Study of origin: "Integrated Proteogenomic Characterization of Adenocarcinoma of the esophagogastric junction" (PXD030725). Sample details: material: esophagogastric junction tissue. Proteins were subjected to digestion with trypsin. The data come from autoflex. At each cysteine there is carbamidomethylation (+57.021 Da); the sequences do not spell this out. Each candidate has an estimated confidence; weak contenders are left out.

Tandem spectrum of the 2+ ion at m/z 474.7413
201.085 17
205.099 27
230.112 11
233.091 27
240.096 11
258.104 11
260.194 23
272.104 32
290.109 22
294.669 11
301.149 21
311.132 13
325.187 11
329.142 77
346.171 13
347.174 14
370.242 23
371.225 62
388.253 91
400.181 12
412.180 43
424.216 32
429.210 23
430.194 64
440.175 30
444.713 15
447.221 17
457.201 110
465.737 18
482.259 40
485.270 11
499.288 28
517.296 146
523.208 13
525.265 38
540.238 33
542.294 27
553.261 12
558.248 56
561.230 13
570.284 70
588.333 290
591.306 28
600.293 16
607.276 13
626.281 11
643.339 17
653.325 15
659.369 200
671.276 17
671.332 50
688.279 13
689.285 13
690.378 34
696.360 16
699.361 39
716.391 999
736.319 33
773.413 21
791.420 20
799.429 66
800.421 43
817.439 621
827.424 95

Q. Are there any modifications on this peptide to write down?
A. No, nothing to report.

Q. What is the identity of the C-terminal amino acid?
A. Residue: lysine (K).

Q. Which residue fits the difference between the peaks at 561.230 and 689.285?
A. Gap: 128.055 | Match: glutamine (Q) | Residue mass: 128.059

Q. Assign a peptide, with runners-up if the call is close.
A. MTGAAEQIK (confident, 99%)

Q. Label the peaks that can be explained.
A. y7+ at 716.391, y8+ at 817.439, y5+ at 588.333, y6+ at 659.369, y4+ at 517.296, y3+ at 388.253, AEQ internal at 329.142, y8-H2O+ at 799.429, y3-NH3+ at 371.225, y8-NH3+ at 800.421, y7-NH3+ at 699.361, b3-H2O+ at 272.104, y4-H2O+ at 499.288, a2+ at 205.099, b2+ at 233.091, y3-H2O+ at 370.242, y2+ at 260.194, TGAA internal at 301.149, precursor-H2O++ at 465.737, b7-H2O+ at 671.276, AE internal at 201.085, b7+ at 689.285, AEQ-H2O internal at 311.132, b6+ at 561.230, AAEQ internal at 400.181, y5++ at 294.669, TGA internal at 230.112

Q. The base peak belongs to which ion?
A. The signal at m/z 716.391 is annotated y7+: the last 7 residues (GAAEQIK), charge 1+.

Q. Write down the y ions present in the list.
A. y2, y3, y4, y5, y6, y7 and y8.